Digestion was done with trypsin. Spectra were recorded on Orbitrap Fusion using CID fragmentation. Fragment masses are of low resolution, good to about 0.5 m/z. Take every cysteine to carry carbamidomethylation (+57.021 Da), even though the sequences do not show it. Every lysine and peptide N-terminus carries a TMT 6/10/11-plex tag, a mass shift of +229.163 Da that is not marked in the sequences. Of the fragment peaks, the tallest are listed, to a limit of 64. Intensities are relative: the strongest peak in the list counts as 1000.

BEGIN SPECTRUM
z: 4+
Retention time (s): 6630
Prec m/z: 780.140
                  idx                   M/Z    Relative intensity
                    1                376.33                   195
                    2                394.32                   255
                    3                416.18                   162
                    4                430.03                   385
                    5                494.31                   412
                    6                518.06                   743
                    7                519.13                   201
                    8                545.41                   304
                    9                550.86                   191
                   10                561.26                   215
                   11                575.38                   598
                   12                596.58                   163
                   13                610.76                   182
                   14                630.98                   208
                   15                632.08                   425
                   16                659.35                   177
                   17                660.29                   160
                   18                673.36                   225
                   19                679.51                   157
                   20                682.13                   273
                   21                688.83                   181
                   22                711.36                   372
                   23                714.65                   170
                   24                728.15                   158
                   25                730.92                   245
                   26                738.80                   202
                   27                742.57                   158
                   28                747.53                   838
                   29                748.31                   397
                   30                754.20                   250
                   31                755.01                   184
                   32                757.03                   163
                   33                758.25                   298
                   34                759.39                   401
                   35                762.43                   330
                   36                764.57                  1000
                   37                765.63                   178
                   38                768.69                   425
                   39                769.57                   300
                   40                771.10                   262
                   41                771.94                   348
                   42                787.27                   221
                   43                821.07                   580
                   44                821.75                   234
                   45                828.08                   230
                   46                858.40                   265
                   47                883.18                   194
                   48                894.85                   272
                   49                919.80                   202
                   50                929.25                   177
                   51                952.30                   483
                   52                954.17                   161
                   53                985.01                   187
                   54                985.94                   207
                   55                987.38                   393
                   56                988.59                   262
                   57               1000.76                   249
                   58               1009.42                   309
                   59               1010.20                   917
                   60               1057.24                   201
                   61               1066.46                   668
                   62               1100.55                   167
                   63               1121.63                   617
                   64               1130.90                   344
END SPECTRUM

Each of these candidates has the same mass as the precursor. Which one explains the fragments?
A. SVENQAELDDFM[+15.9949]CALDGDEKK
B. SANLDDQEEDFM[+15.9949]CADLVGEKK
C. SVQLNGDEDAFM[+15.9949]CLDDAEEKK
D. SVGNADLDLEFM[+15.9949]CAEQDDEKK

Which one? A, SVENQAELDDFM[+15.9949]CALDGDEKK.

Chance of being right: 99%
Matched peaks: 747.53: y_9++; 518.06: y_5++; 1066.46: y_14++; 575.38: y_6++; 821.07: y_10++; 952.30: y_12++; 632.08: y_7++; 987.38: b_7; 711.36: y_14+++; 1130.90: y_15++; 1009.42: y_13++; 545.41: b_3; 894.85: y_11++; 858.40: b_6; 754.20: y_15+++; 787.27: b_5; 376.33: y_1; 985.01: b_15++; 659.35: b_4; 1100.55: b_8; 416.18: b_2